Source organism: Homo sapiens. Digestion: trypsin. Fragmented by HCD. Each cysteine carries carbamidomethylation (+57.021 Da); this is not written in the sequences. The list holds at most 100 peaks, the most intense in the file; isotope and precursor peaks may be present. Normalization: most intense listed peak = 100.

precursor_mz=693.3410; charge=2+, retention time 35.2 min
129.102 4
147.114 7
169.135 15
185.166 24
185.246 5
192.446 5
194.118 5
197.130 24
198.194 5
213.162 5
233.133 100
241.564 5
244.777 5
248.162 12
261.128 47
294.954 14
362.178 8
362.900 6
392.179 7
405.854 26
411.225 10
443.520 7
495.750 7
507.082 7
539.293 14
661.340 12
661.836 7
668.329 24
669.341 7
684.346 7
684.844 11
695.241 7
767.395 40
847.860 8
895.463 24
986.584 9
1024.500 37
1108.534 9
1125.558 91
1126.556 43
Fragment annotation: 129.102: y1-H2O | 147.114: y1 | 197.130: b2-CH4SO | 233.133: a2 | 248.162: y2 | 261.128: b2 | 362.178: b3 | 411.225: y3 | 539.293: y4 | 661.340: prec-CH4SO(2+) | 661.836: prec-CH4SO(2+) M+1 | 668.329: y5 | 767.395: y6 | 895.463: y7 | 1024.500: y8 | 1108.534: y9-NH3 | 1125.558: y9 | 1126.556: y9 M+1
Peptide candidates:
  M(+15.99)LTEQVEQYTK (prob. 99%)
Elemental formula: C59H96N14O22S | Calculated mass: 1384.6544 Da | Error: +9.4 ppm | Explained intensity: 72% | Protein match: Centrosomal protein of 290 kDa (CEP290, O15078) | Position in protein: 366-376 | Protein's organism: Homo sapiens | Observed mass: 1384.667 Da | Stretches of unproven order: M1-L2